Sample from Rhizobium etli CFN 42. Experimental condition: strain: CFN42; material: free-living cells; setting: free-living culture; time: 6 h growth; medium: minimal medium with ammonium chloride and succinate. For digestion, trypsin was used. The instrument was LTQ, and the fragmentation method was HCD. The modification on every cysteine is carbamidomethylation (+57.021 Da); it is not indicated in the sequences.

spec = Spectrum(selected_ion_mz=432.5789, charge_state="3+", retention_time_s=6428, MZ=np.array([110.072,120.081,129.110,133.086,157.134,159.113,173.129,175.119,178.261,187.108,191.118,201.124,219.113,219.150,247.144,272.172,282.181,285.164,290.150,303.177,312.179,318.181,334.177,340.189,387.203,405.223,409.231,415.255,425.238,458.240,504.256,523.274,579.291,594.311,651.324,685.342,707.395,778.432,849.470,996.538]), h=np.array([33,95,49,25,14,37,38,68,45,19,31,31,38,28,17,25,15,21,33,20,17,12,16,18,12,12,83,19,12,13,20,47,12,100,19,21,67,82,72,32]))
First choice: ISVFAALANPHR
P(correct): 99%
Modifications: none
Molecular formula: C59H94N18O15
Calculated mass: 1294.7146 Da
Error: +0.2 ppm
Backbone bonds with an ion: 10 of 11
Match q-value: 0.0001
Observed mass: 1294.715 Da
Residues whose order the peaks leave open: I1-S2
Fragment ions: 175.12 (y_1); 312.18 (y_2); 409.23 (y_3); 523.27 (y_4); 594.31 (y_5); 707.40 (y_6); 778.43 (y_7); 849.47 (y_8); 425.24 (y_8^2+); 996.54 (y_9); 201.12 (b_2); 282.18 (b_3-H2O); 173.13 (a_2); 159.11 (internal-SV-CO); 187.11 (internal-SV); 191.12 (internal-FA-CO); 219.11 (internal-FA); 219.15 (internal-VF-CO); 247.14 (internal-VF); 290.15 (internal-FAA); 318.18 (internal-VFA); 334.18 (internal-SVF); 110.07 (imm. H); 120.08 (imm. F)